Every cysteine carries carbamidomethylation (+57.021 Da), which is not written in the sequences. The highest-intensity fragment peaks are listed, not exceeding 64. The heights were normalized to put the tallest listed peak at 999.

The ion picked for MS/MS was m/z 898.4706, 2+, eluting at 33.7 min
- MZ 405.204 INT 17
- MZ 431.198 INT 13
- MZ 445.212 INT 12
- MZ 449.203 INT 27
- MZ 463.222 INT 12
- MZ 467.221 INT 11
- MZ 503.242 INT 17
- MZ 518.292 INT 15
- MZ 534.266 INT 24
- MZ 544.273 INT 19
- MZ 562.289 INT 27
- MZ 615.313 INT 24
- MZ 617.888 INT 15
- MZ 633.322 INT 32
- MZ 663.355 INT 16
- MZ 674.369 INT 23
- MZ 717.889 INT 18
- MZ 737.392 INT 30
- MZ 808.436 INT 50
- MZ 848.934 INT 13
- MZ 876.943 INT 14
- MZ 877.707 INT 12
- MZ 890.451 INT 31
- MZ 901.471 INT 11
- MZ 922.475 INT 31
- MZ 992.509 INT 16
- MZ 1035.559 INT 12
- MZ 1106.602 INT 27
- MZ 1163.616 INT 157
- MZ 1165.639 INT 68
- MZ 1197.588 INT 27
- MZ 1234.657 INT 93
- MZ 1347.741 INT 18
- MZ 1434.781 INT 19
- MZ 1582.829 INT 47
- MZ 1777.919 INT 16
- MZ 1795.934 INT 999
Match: VDFSLAGALNAGFKETR, 99%
PTMs: none
Elemental formula: C80H126N22O25
Calculated monoisotopic mass: 1794.9264 Da
Share of listed intensity explained: 84%
Measured neutral mass: 1794.927 Da
Assignments:
1795.934  precursor
1163.616  y11
1234.657  y12
808.436  y7
633.322  b6
922.475  y8
737.392  y6
1106.602  y10
449.203  b4
562.289  b5
615.313  b6-18
674.369  y13^2
1434.781  y14
544.273  b5-18
1347.741  y13
717.889  y14^2
405.204  y3
663.355  y5-17
518.292  y9^2
848.934  y16^2
431.198  b4-18
463.222  int. DFSL
1035.559  y9

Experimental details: Organism of origin: Homo sapiens. Leaflet tissue homogenised in T-PER with protease inhibitors, acetone precipitation, urea, DTT/iodoacetamide, trypsin digestion, C18 ZipTip desalting; nanoUHPLC C18 (Bruker Fifteen column), timsTOF Pro DDA-PASEF, positive mode. The proteins underwent trypsin digestion.